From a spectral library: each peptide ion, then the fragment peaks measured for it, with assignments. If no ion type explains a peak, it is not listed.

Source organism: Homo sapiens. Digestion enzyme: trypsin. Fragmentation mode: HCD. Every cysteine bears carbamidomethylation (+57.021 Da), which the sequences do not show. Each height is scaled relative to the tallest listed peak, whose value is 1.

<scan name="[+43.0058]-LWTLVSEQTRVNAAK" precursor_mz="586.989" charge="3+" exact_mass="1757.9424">
<peak_mz>129.102 130.086 147.113 157.097 159.092 187.144 215.139 218.150 343.176 426.214 508.778 539.298 552.295 601.829 658.371 708.894 759.447 792.930 793.428 801.934 802.436 887.509 1016.552 1086.562 1103.581 1202.651</peak_mz>
<y>0.47 0.11 0.18 0.16 0.94 0.24 0.24 0.15 0.18 0.34 0.13 0.15 0.55 1.00 0.61 0.99 0.11 0.12 0.16 0.41 0.53 0.18 0.15 0.11 0.60 0.24</y>
<annotation>"a1+" "y1-NH3+" "y1+" "b1+" "W immonium" "internal TL-CO" "internal TL" "y2+" "b2+" "b3-H2O+" "y9++" "b4-H2O+" "y10++" "y11++" "y12++" "y13++" "y7+" "y14-H2O++" "y14-NH3++" "y14++" "y14++ isotope" "y8+" "y9+" "y10-NH3+" "y10+" "y11+"</annotation>
</scan>
Conf.: very high